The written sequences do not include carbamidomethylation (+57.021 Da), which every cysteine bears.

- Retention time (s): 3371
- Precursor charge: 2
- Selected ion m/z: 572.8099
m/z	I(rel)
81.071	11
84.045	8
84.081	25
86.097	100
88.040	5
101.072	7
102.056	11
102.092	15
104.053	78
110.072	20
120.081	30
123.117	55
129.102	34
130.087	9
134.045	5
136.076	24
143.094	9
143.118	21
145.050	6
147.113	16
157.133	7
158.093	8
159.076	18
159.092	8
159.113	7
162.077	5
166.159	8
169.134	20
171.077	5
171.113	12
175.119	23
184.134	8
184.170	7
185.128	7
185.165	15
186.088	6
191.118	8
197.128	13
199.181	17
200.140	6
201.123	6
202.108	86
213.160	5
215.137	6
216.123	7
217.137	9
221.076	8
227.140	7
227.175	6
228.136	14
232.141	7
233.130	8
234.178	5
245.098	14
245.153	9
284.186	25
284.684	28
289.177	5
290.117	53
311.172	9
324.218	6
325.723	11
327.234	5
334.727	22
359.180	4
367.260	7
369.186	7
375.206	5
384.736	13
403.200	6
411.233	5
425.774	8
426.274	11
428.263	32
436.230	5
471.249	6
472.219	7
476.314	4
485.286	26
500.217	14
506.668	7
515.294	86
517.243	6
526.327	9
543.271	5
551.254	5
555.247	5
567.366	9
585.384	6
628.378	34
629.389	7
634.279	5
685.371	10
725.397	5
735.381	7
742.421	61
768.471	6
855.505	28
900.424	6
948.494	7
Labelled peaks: y1+ (175.119), y2+ (232.141), y4+ (428.263), y5+ (515.294), y6+ (628.378), y7+ (742.421), y8+ (855.505), b2+ (159.076), b3+ (290.117), b4+ (403.200), b5+ (517.243), y1-NH3+ (158.093), y4-NH3+ (411.233), y7-NH3+ (725.397), b5-NH3+ (500.217), a4+ (375.206), immonium L/I (86.097), immonium M (104.053)
Shortlist:
1. TGMLNISPVGR (0.99)
Modified residues: none | Elemental formula: C48H85N15O15S | Monoisotopic mass: 1143.6070 Da | Precursor error: -1.6 ppm | Backbone bonds with an ion: 8 of 10 | Protein: Phosphomannomutase (Esi_0315_0030, D7FWW3) | Position in protein: 125-135 | Species: Ectocarpus siliculosus

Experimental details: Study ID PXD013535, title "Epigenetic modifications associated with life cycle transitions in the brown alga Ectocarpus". Source species: Ectocarpus siliculosus. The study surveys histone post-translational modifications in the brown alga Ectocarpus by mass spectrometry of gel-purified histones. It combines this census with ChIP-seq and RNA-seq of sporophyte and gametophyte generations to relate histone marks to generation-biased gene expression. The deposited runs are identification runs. Sample details: strain: Ec32; material: histones from isolated nuclei; extract: acid-extracted histones, SDS-PAGE gel band, protease digest. Digest: trypsin. Setup: Q Exactive HF-X, HCD.